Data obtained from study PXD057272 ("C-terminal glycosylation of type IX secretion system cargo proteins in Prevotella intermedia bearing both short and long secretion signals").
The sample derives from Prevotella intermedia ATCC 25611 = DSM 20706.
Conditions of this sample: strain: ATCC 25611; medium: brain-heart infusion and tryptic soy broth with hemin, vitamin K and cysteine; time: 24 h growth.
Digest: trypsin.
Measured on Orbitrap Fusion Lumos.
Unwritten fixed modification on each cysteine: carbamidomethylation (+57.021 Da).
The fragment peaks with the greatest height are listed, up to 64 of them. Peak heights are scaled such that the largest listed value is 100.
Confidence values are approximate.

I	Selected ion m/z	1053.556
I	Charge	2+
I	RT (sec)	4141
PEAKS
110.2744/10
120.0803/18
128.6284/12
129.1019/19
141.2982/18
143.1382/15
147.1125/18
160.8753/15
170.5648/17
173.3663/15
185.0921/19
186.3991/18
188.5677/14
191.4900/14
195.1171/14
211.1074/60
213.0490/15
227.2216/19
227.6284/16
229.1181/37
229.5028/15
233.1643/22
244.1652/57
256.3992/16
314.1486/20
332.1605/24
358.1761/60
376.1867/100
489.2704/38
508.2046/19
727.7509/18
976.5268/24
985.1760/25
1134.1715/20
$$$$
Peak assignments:
ion	m/z
Imm-F	120.0803
y_1-H2O	129.1019
y_1	147.1125
b_2-H2O	211.1074
b_2	229.1181
y_2	244.1652
b_3-H2O	358.1761
b_3	376.1867
b_4	489.2704
y_8	976.5268
Sequence: [+26.0157]-TTFIINEEGVIEEIFTPK
Probability: 0.40
Measured neutral mass: 2105.097 Da